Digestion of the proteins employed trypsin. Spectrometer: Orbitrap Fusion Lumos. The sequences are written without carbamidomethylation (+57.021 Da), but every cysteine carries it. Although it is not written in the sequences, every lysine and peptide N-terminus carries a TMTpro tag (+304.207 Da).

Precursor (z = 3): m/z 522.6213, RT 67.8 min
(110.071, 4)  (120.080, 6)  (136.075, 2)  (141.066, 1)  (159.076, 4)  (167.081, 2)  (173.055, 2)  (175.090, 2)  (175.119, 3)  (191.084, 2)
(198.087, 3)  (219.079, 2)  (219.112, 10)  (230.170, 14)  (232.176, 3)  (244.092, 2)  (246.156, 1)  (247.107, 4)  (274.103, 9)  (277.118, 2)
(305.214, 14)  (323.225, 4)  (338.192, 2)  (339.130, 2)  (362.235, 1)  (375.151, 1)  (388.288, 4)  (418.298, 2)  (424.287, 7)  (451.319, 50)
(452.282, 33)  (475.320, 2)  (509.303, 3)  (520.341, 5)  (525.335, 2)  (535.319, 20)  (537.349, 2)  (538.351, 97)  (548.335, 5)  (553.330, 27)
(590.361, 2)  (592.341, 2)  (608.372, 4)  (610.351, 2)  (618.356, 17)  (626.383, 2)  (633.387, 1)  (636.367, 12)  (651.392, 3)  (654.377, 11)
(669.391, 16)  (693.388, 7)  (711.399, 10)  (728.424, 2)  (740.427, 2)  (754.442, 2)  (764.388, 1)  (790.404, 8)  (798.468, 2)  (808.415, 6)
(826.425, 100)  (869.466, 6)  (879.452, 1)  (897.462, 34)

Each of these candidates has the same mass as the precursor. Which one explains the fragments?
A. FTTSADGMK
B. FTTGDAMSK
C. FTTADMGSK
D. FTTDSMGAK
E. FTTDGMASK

Selected: B, FTTGDAMSK.

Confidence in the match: 99%
Fragment assignments: 451.319 -> y(1); 538.351 -> y(2); 669.391 -> y(3); 740.427 -> y(4); 452.282 -> b(1); 553.330 -> b(2); 654.377 -> b(3); 711.399 -> b(4); 826.425 -> b(5); 897.462 -> b(6); 520.341 -> y(2)-H2O; 535.319 -> b(2)-H2O; 636.367 -> b(3)-H2O; 693.388 -> b(4)-H2O; 808.415 -> b(5)-H2O; 879.452 -> b(6)-H2O; 424.287 -> a(1); 525.335 -> a(2); 626.383 -> a(3); 869.466 -> a(6); 141.066 -> internal-TG-H2O; 159.076 -> internal-TG; 173.055 -> internal-GD; 191.084 -> internal-MS-CO; 219.079 -> internal-MS; 244.092 -> internal-GDA; 274.103 -> internal-TGD; 375.151 -> internal-TTGD; 120.080 -> immonium F; 305.214 -> cleaved tag